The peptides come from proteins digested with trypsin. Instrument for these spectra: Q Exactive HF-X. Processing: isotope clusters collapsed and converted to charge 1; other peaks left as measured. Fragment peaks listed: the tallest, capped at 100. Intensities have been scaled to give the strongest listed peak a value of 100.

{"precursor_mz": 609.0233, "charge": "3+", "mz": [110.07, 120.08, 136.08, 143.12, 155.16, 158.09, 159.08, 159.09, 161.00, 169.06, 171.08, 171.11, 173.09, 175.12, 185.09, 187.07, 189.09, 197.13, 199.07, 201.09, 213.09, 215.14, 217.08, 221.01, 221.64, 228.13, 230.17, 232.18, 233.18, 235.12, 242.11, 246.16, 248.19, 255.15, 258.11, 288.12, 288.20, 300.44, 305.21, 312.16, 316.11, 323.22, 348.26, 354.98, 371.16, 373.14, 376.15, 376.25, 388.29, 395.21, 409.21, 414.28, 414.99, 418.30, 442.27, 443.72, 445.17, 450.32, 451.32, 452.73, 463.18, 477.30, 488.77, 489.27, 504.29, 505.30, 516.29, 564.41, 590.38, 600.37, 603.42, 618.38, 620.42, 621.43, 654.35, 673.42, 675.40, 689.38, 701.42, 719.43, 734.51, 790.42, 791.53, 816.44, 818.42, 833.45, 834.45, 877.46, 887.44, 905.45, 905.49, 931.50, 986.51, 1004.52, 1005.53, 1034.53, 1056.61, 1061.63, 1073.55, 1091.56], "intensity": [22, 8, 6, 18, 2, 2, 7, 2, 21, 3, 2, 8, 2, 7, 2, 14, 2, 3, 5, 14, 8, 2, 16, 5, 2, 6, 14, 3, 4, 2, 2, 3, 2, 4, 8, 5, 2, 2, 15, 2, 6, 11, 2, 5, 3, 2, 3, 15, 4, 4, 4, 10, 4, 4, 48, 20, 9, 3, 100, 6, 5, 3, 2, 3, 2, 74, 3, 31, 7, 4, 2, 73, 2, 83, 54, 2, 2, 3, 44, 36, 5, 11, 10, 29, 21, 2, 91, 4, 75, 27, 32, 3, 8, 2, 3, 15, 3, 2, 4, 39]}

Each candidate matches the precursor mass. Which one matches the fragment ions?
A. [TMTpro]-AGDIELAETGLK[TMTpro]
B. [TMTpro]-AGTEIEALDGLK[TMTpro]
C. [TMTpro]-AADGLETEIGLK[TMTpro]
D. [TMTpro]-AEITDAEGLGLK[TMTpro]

[TMTpro]-AEITDAEGLGLK[TMTpro], choice D. Totals of matched b and y ions: 5 for A, 5 for B, 6 for C and 13 for D.

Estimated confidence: high
Peaks accounted for: 143.12 is GL-CO internal, 159.08 is DA-CO internal, 171.11 is GL internal, 173.09 is AE-CO internal, 187.07 is DA internal, 189.09 is TD-CO internal, 197.13 is IT-H2O internal, 199.07 is TD-H2O internal, 201.09 is AE internal, 215.14 is IT internal, 217.08 is TD internal, 228.13 is GLG internal, 258.11 is AEG internal, 288.12 is TDA internal, 305.21 is cleaved tag, 316.11 is DAE internal, 348.26 is a1, 373.14 is DAEG internal, 376.25 is b1, 451.32 is y1, 477.30 is a2, 505.30 is b2, 564.41 is y2, 590.38 is a3, 600.37 is b3-H2O, 603.42 is y3-H2O, 618.38 is b3, 621.43 is y3, 701.42 is b4-H2O, 719.43 is b4, 734.51 is y4, 791.53 is y5, 816.44 is b5-H2O, 834.45 is b5, 905.49 is b6, 1034.53 is b7, 1073.55 is b8-H2O, 1091.56 is b8